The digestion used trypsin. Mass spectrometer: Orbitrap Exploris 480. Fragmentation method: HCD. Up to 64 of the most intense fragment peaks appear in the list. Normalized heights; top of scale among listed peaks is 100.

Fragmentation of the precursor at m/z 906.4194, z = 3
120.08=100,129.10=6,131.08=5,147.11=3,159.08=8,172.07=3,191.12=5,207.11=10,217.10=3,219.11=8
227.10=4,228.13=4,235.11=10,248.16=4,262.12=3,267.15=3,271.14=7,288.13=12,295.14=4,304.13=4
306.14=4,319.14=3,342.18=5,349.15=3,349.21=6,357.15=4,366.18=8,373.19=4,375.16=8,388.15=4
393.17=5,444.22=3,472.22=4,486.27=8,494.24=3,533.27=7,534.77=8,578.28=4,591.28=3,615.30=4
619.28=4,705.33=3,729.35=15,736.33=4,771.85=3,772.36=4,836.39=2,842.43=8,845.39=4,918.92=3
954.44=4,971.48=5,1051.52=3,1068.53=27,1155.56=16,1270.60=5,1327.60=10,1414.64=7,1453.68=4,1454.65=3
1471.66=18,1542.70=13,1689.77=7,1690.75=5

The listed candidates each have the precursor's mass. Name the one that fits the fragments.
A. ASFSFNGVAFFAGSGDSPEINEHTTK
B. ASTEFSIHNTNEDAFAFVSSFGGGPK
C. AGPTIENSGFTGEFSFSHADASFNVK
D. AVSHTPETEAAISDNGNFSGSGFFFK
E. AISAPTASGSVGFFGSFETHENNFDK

A. Compare the matched b and y ions: 26 for A, 2 for B, 1 for C, 2 for D and 1 for E.

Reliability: 99%
Peak labels:
- y1 +K, 147.11
- y2 +T, 248.16
- y3 +T, 349.21
- y4 +H, 486.27
- y5 +E, 615.30
- y6 +N, 729.35
- y7 +I, 842.43
- y8 +E, 971.48
- y9 +P, 1068.53
- y9^2, 534.77
- y10 +S, 1155.56
- y10^2, 578.28
- y11 +D, 1270.60
- y12 +G, 1327.60
- y13 +S, 1414.64
- y14 +G, 1471.66
- y14^2, 736.33
- y15 +A, 1542.70
- y15^2, 771.85
- y16 +F, 1689.77
- y16^2, 845.39
- y17^2 +F, 918.92
- y18^2 +A, 954.44
- b2 +AS, 159.08
- b3 +F, 306.14
- b4 +S, 393.17
- y1-18, 129.10
- y9-17, 1051.52
- y14-18, 1453.68
- y14-17, 1454.65
- y16-18^2, 836.39
- b3-18, 288.13
- b4-18, 375.16
- a2, 131.08
- int(NG), 172.07
- int(AF-28), 191.12
- int(SF-28), 207.11
- int(SF-18), 217.10
- int(AF), 219.11
- int(PE), 227.10
- int(IN), 228.13
- int(SF), 235.11
- int(FN), 262.12
- int(FF-28), 267.15
- int(NGV), 271.14
- int(FF), 295.14
- int(FNG), 319.14
- int(NGVA), 342.18
- int(SFN), 349.15
- int(AFF), 366.18
- imm. F, 120.08
- y15^2 M+1, 772.36